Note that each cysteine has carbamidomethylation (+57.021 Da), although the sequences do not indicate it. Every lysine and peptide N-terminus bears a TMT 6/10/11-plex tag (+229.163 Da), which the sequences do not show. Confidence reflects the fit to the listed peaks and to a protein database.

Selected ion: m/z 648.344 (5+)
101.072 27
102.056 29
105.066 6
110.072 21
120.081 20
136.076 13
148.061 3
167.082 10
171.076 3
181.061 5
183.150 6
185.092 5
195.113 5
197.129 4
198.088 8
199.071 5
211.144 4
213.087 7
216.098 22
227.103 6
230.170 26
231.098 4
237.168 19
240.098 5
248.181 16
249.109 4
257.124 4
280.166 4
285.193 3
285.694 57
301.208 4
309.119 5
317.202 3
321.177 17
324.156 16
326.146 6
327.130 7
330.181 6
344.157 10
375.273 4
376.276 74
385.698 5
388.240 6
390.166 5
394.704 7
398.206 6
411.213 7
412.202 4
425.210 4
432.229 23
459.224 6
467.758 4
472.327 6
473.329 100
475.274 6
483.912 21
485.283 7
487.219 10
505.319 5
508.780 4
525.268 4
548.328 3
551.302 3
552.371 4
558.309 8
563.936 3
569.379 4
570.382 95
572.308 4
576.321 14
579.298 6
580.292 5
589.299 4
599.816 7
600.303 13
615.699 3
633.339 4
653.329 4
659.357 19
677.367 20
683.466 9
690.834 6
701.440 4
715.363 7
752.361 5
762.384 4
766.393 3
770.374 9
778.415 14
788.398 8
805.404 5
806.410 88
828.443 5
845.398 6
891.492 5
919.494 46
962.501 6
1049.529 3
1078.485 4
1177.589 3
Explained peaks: 376.276 y1 +K, 473.329 y2 +P, 237.168 y2^2, 570.382 y3 +P, 285.694 y3^2, 683.466 y4 +L, 301.208 b1 +A, 388.240 b2 +S, 475.274 b3 +S, 576.321 b4 +T, 677.367 b5 +T, 806.410 b6 +E, 919.494 b7 +L, 552.371 y3-H2O, 558.309 b4-H2O, 659.357 b5-H2O, 788.398 b6-H2O, 548.328 a4, 778.415 a6, 167.082 int(SP-H2O), 183.150 int(LP-CO), 185.092 int(SP), 195.113 int(PP), 198.088 int(SQ-H2O), 211.144 int(LP), 213.087 int(TE-H2O), 216.098 int(SQ), 227.103 int(PE), 231.098 int(TE), 257.124 int(QQ), 324.156 int(PPE), 326.146 int(SQQ-H2O), 344.157 int(SQQ), 390.166 int(PEY), 487.219 int(PPEY), 600.303 int(PPEYL), 101.072 imm Q, 102.056 imm E, 136.076 imm Y, 230.170 tag ion
Top hit: ASSTTELPPEYLTSPLSQQS(+79.97)QLPPK [weak] / ASSTTELPPEYLTS(+79.97)PLSQQSQLPPK [very weak] / ASSTTELPPEY(+79.97)LTSPLSQQSQLPPK [very weak] / ASSTTELPPEYLTSPLS(+79.97)QQSQLPPK [very weak]
The site of the modification is ambiguous.
From protein: Hepatocyte growth factor-regulated tyrosine kinase substrate (Hgs, Q99LI8) | Location: 227-251 | Protein's organism: Mus musculus | Measured neutral mass: 3236.684 Da

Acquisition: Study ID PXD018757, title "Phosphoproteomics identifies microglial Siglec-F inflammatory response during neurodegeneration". In terms of species, the sample is from Mus musculus. Protease: trypsin. Fragmentation technique: HCD.